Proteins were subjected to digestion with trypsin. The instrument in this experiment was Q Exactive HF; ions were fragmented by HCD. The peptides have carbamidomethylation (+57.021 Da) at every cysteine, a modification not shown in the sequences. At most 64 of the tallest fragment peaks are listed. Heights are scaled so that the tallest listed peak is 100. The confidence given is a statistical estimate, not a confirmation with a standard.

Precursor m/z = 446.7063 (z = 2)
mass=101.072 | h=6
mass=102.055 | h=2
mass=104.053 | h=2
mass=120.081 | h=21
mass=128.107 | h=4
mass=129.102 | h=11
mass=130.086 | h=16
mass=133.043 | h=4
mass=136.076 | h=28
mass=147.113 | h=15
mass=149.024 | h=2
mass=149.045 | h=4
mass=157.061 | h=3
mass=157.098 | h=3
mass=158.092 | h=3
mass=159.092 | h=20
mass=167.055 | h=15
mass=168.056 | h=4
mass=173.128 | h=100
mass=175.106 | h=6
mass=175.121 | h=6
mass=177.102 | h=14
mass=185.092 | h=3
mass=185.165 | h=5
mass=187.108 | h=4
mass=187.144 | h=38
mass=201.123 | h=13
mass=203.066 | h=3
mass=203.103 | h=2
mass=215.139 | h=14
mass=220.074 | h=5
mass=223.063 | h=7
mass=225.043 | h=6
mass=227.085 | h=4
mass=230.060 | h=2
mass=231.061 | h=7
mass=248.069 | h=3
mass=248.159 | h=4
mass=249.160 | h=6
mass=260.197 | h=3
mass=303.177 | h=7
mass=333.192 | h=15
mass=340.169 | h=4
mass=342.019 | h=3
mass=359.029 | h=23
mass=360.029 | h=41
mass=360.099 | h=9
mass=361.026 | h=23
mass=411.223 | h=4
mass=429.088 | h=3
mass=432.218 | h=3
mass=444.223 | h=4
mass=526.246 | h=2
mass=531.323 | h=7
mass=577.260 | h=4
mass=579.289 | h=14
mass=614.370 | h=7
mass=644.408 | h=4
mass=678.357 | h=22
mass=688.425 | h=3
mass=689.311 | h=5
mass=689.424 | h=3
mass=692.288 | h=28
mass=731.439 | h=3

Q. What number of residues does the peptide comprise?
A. Length: 7 residues.

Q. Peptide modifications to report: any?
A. No reportable modification.

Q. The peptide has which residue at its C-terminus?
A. K = lysine.

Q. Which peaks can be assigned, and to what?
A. 147.113 [y1 +K] | 333.192 [y2 +W] | 577.260 [y4 +DE] | 692.288 [y5 +D] | 201.123 [b2 +SL] | 129.102 [y1-H2O] | 130.086 [y1-NH3] | 444.223 [y3-H2O] | 173.128 [a2] | 102.055 [imm(E)] | 159.092 [imm(W)]

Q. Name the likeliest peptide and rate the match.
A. SLDDEWK 0.90

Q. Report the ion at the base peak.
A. Identity of m/z 173.128: a2 - the first 2 residues (SL), charge 1+, minus CO.